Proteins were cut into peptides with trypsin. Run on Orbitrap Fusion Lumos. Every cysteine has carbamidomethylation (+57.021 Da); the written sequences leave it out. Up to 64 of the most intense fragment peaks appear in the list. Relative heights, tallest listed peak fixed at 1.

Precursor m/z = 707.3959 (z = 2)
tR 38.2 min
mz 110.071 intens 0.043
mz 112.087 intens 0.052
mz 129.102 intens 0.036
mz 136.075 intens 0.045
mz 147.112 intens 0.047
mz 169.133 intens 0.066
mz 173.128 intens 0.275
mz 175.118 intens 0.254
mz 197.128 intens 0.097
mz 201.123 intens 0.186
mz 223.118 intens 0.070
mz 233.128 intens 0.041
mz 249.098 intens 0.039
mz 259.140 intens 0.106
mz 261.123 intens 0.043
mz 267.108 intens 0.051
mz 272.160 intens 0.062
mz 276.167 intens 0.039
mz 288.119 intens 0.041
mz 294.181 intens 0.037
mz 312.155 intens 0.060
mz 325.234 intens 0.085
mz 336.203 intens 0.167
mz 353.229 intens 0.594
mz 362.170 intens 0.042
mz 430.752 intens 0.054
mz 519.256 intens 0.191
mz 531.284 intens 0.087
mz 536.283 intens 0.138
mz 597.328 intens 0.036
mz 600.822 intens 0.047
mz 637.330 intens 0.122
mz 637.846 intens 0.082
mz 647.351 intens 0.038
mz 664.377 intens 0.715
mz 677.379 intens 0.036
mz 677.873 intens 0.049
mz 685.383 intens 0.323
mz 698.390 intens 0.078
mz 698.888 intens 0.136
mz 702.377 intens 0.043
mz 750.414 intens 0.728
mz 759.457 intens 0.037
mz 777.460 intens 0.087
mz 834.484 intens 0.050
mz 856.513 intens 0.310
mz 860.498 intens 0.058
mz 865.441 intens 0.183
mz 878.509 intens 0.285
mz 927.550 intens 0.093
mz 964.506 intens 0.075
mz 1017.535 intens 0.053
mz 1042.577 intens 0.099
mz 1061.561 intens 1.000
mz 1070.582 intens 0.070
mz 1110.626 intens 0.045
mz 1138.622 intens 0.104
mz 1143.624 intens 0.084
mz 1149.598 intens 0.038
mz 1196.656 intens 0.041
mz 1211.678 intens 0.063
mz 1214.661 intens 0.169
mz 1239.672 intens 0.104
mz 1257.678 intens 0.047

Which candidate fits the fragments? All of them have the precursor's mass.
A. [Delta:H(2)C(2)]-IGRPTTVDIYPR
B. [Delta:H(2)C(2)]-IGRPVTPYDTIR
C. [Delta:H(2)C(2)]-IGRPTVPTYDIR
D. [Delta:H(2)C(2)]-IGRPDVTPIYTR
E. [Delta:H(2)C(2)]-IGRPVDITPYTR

E

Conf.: 90%
Fragment ions:
- 112.087: immonium R-NH3
- 136.075: immonium Y
- 169.133: a2
- 175.118: y1
- 197.128: b2
- 233.128: internal PY-CO
- 259.140: y2-NH3
- 261.123: internal PY
- 276.167: y2
- 312.155: internal PVD
- 325.234: a3
- 336.203: b3-NH3
- 353.229: b3
- 362.170: internal TPY
- 430.752: b8-H2O++
- 519.256: y4-NH3
- 531.284: y9++
- 536.283: y4
- 600.822: y10-NH3++
- 637.330: y5
- 637.846: y11++
- 647.351: b6-NH3
- 664.377: b6
- 698.390: p-H2O++
- 698.888: p-NH3++
- 750.414: y6
- 759.457: b7-H2O
- 777.460: b7
- 860.498: b8-H2O
- 865.441: y7
- 878.509: b8
- 964.506: y8
- 1061.561: y9
- 1110.626: a10
- 1138.622: b10
- 1211.678: a11
- 1239.672: b11